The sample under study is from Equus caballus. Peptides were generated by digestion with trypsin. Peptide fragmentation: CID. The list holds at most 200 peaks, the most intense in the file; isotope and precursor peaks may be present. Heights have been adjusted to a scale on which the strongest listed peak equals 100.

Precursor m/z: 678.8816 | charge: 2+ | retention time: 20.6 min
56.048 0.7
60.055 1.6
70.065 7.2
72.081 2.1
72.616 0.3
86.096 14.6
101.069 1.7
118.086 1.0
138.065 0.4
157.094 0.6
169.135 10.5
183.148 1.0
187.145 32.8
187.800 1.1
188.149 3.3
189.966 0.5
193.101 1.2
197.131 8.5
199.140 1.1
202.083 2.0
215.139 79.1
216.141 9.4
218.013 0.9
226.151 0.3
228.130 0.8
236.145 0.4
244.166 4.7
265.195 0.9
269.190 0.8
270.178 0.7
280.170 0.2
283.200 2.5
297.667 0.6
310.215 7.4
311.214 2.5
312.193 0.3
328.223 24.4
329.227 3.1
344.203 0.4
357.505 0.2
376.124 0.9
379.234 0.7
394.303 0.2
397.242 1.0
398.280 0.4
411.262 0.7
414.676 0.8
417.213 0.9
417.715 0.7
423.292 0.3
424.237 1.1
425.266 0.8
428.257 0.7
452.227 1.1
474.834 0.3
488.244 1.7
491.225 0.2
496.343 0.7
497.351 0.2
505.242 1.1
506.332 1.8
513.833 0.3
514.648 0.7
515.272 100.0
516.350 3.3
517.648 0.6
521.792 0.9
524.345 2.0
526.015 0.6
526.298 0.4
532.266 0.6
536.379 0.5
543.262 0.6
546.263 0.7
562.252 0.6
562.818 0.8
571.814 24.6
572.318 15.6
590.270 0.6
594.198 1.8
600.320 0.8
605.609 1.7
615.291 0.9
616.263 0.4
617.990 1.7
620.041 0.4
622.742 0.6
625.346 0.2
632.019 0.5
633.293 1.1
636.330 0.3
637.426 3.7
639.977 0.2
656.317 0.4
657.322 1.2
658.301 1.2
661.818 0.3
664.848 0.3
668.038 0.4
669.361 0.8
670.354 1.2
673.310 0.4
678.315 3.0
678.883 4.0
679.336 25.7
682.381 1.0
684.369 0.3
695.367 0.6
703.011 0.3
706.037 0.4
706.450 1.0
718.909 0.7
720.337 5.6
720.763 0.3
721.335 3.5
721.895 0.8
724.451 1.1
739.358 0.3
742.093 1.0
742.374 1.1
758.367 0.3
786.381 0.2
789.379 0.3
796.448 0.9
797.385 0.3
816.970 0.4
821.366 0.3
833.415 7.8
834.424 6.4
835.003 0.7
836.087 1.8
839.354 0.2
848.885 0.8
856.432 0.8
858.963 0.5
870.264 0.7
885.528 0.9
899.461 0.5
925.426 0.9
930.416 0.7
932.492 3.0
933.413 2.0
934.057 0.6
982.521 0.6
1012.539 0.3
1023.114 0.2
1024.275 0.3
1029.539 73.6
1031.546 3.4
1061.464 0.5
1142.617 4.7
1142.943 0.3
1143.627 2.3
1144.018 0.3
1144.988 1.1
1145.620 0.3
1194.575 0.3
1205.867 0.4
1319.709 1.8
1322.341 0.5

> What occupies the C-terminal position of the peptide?
K = lysine.

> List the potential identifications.
TIIPVISQC[Carbamidomethyl]TPK
Match confidence: high

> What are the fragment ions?
y2 (244.166); y4 (505.242); y5 (633.293); y6 (720.337); y7 (833.415); y7^2 (417.213); y8 (932.492); y9 (1029.539); y9^2 (515.272); y10 (1142.617); y10^2 (571.814); b2 (215.139); b3 (328.223); b5 (524.345); b6 (637.426); b7 (724.451); b9 (1012.539); y5-H2O (615.291); y5-NH3 (616.263); y10-H2O^2 (562.818); b2-H2O (197.131); b3-H2O (310.215); b5-H2O (506.332); b7-H2O (706.450); a2 (187.145); parent-NH3^2 (670.354); parent^2 (678.883); int(SQC[Carbamidomethyl]) (376.124); int(PVIS) (397.242); int(IIPV) (423.292); immonium P (70.065); immonium V (72.081); immonium L/I (86.096); a2 M+1 (188.149); b2 M+1 (216.141); b3 M+1 (329.227); y7^2 M+1 (417.715); y10^2 M+1 (572.318); y6 M+1 (721.335); y7 M+1 (834.424); y10 M+1 (1143.627)

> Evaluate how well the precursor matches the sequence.
The theoretical m/z is 678.8814, which gives an error of +0.3 ppm.

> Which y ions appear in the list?
y2, y4, y5, y6, y7, y8, y9 and y10.

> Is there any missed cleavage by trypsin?
Count: 0.

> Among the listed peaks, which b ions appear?
b2, b3, b5, b6, b7 and b9.